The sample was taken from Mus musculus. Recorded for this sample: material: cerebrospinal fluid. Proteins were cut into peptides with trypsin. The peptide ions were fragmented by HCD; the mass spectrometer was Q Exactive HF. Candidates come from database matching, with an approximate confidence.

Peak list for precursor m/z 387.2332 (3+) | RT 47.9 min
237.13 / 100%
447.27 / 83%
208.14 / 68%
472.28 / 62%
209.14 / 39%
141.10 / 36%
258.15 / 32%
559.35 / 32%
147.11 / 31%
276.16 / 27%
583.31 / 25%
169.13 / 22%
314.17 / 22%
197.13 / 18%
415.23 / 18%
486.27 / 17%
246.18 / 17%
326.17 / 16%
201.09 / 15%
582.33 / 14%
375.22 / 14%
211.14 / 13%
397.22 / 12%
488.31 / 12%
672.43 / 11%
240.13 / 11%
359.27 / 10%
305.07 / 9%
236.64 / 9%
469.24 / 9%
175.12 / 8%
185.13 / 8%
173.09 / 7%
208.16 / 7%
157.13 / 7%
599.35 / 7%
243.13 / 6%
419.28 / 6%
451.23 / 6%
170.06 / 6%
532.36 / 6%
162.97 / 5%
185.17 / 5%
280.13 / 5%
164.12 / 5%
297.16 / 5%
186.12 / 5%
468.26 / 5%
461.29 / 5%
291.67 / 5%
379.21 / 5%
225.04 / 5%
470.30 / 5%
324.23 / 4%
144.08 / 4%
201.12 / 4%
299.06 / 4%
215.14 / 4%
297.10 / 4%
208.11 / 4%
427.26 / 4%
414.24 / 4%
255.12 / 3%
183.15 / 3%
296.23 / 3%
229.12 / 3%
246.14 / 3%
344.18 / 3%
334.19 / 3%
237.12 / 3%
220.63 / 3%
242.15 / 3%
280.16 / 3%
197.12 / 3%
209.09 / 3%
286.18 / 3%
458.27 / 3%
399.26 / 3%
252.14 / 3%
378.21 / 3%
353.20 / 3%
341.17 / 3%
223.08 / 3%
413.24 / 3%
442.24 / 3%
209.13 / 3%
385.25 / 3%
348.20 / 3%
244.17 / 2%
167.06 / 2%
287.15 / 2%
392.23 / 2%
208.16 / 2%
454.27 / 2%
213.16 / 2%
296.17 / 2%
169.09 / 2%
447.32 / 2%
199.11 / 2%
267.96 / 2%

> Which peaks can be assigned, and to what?
y1 +K = 147.11, y2 +E = 276.16, y3 +V = 375.22, y4 +P = 472.28, y4^2 = 236.64, b2 +HV = 237.13, b3 +P = 334.19, b4 +L = 447.27, y2-H2O = 258.15, y4-H2O = 454.27, y5-H2O = 582.33, y5-NH3 = 583.31, y5-H2O^2 = 291.67, a2 = 209.14, a4 = 419.28, int. VP-CO = 169.13, int. PL-CO = 183.15, int. VP = 197.13, int. VE-CO = 201.12, int. PL = 211.14, int. VE = 229.12, int. IQ = 242.15, int. PLI = 324.23, int. PVE = 326.17

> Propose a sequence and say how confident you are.
* HVPLIQPVEK | 99%